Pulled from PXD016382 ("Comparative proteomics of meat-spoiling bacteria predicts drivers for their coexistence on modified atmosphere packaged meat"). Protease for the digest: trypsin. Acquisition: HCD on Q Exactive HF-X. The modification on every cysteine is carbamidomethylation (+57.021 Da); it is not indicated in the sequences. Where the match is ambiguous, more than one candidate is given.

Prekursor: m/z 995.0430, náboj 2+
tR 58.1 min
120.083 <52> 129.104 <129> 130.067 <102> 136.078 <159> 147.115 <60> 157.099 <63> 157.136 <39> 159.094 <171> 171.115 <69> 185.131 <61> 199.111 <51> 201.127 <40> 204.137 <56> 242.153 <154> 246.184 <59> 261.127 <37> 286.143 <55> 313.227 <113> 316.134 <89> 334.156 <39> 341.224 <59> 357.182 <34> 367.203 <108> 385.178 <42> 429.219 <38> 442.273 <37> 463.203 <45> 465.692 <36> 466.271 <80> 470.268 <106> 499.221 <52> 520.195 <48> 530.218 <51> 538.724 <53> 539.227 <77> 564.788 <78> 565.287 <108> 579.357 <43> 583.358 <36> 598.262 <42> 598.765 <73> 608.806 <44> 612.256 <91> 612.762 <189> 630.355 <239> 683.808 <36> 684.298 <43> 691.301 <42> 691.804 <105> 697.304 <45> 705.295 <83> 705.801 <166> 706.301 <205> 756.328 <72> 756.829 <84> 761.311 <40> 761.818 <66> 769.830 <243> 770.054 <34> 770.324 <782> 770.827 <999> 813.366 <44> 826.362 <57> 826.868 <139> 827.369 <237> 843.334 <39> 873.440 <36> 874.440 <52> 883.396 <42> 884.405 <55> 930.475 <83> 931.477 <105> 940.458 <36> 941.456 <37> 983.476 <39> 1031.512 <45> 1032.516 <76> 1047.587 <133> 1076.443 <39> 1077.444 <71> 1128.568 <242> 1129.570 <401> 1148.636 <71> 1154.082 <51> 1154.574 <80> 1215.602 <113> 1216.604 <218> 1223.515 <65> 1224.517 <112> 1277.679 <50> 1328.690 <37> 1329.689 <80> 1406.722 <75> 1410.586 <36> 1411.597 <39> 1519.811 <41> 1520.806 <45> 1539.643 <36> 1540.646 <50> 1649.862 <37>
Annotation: 129.104 is y1-H2O | 136.078 is immonium Y | 147.115 is y1 | 157.136 is a2 | 185.131 is b2 | 204.137 is y2 | 242.153 is b3 | 313.227 is a4 | 341.224 is b4 | 367.203 is y3 | 442.273 is a5 | 466.271 is y4 | 470.268 is b5 | 579.357 is y5 | 583.358 is b6 | 1047.587 is y9 | 1148.636 is y10 | 1277.679 is y11 | 1406.722 is y12 | 1519.811 is y13 | 1520.806 is y13+i
ID: ALGVEIEETPEEIIVYGK [very likely, 90%]
Chemical formula: C90H145N19O31; Backbone bonds with an ion: 13 of 17; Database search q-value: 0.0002; From protein: 3-phosphoshikimate 1-carboxyvinyltransferase (aroA, A0AAW9JVI0); Protein positions: 57-74; Order taken from the database: A1-L2, P10-I13